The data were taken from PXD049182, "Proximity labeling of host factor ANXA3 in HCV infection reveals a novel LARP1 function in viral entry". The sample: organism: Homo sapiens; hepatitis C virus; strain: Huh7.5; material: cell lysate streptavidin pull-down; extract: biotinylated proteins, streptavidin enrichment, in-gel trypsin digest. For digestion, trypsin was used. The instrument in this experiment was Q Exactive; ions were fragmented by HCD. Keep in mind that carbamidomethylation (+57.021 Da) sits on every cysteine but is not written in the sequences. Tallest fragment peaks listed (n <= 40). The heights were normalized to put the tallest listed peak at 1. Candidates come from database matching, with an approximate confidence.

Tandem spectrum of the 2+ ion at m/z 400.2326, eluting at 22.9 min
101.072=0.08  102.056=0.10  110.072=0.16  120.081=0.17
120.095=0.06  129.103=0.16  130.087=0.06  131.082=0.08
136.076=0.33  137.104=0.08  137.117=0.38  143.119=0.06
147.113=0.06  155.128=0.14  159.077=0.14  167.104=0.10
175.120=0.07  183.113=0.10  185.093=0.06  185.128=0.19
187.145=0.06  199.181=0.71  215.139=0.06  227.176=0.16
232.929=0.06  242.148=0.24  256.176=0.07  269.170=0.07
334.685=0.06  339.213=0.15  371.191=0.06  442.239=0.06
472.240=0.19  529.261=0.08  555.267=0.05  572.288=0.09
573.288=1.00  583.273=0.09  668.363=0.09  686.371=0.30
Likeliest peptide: ILTTEGR(+10)
Conf.: 99%
Elemental formula: C27[13C]6H60N6[15N]4O12 | Theoretical neutral mass: 798.4475 Da | Mass error: +3.9 ppm | Matched intensity: 52% | Bonds covered: 6 of 6 | Measured neutral mass: 798.451 Da
Assignments: 185.128 -> y1; 242.148 -> y2; 371.191 -> y3; 472.240 -> y4; 573.288 -> y5; 686.371 -> y6; 227.176 -> b2; 668.363 -> y6-H2O; 334.685 -> y6-H2O(2+); 199.181 -> a2; 187.145 -> LT-CO internal; 215.139 -> LT internal; 102.056 -> immonium E